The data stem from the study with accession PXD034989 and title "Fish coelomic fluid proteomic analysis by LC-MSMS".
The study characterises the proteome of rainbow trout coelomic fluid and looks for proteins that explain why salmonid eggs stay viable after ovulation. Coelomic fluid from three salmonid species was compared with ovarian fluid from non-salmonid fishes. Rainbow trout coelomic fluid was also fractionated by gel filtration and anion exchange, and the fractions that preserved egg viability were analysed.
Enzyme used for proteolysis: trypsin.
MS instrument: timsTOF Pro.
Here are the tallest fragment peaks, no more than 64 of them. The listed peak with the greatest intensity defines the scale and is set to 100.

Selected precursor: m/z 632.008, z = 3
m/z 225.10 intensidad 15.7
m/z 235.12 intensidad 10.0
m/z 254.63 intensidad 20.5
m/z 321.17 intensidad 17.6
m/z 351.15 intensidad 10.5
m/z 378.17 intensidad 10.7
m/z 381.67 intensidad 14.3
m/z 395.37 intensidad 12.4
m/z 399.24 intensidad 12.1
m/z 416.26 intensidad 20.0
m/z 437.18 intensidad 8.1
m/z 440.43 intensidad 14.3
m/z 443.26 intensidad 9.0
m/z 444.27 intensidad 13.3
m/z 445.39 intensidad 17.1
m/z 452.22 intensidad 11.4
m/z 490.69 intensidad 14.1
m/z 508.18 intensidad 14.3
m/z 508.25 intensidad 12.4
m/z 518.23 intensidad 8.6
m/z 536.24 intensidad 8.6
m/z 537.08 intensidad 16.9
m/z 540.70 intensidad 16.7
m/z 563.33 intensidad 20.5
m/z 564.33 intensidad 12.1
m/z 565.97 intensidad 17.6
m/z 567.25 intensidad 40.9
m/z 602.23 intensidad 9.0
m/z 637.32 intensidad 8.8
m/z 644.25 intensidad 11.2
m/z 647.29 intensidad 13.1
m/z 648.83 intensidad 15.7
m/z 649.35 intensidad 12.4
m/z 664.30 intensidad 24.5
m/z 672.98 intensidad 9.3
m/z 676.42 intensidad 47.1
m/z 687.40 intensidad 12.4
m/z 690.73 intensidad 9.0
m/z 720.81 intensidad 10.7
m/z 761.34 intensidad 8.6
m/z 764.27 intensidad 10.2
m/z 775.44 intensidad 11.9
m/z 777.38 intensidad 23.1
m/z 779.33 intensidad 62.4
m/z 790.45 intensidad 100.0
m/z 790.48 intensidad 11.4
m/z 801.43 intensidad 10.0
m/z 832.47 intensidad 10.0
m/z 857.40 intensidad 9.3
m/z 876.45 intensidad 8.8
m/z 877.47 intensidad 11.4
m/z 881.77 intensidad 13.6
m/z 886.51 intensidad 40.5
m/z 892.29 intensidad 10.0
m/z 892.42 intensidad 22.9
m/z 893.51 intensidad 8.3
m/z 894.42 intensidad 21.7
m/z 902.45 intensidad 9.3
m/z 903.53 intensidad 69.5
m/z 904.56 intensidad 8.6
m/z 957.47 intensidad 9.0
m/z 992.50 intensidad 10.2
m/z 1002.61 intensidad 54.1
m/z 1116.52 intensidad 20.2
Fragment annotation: y3 +LQR at 416.26 | y4 +F at 563.33 | y5 +L at 676.42 | y6 +N at 790.45 | y7 +L at 903.53 | y8 +V at 1002.61 | b4 at 437.18 | b5 +V at 536.24 | b6 +Q at 664.30 | b7 +D at 779.33 | b8 +I at 892.42 | y3-NH3 at 399.24 | y7-NH3 at 886.51 | y14-H2O++ at 832.47 | b5-H2O at 518.23 | b6-NH3 at 647.29 | int HS at 225.10 | int PH at 235.12 | int HSVQ at 452.22
Best match: DPHSVQDIVLNLFLQR, very high, 99%
Modified residues: none; Theoretical neutral mass: 1893.0108 Da; Explained intensity: 48%; Bond coverage: 10 of 15; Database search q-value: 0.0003; Protein match: Vitellogenin 3, phosvitinless (vtg3, A0A6P6KWK8); Location: 529-544; Order not fixed by the main ion series: D1-S4, L14-R16